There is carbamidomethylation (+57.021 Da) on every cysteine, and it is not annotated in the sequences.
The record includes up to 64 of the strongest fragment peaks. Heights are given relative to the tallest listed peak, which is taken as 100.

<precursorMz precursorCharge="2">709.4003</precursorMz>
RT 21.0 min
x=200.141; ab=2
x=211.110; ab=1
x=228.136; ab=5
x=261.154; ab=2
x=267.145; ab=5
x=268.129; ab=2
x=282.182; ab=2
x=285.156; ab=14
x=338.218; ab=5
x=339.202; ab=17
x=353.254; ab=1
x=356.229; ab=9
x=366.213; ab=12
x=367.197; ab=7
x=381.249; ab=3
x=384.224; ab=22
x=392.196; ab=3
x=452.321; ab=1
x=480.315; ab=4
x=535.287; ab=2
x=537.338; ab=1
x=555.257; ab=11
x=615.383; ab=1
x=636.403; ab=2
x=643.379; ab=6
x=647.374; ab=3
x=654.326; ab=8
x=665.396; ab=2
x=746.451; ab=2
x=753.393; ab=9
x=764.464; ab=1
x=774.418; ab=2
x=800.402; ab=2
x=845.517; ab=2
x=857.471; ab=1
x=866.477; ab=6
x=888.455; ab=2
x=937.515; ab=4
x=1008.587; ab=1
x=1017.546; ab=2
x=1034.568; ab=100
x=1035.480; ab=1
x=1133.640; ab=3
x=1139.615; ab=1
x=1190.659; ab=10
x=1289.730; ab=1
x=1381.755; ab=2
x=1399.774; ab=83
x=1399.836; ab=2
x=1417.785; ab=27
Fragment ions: 200.141 -> a2; 211.110 -> b2-NH3; 228.136 -> b2; 261.154 -> y2; 267.145 -> b3-H2O; 268.129 -> b3-NH3; 282.182 -> internal PAI; 285.156 -> b3; 356.229 -> a4; 366.213 -> b4-H2O; 367.197 -> b4-NH3; 381.249 -> internal VPAI; 384.224 -> b4; 392.196 -> y3; 480.315 -> internal PAIVV; 535.287 -> b6-NH3; 555.257 -> y4; 643.379 -> internal PAIVVY; 654.326 -> y5; 665.396 -> b7; 746.451 -> b8-H2O; 753.393 -> y6; 764.464 -> b8; 845.517 -> b9-H2O; 866.477 -> y7; 937.515 -> y8; 1008.587 -> b10-H2O; 1017.546 -> y9-NH3; 1034.568 -> y9; 1133.640 -> y10; 1139.615 -> b11-H2O; 1190.659 -> y11; 1289.730 -> y12; 1417.785 -> p
Sequence: QVGVPAIVVYMNK
ID confidence: fairly high
PTMs: none; Elemental formula: C65H108N16O17S; Error: +4.3 ppm; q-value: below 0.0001; Observed mass: 1416.786 Da; Order taken from the database: N12-K13

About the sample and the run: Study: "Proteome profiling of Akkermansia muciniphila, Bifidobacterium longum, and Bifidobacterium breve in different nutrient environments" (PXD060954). Sample from Akkermansia muciniphila ATCC BAA-835. The protein sample was treated with trypsin for digestion. The data come from timsTOF Pro.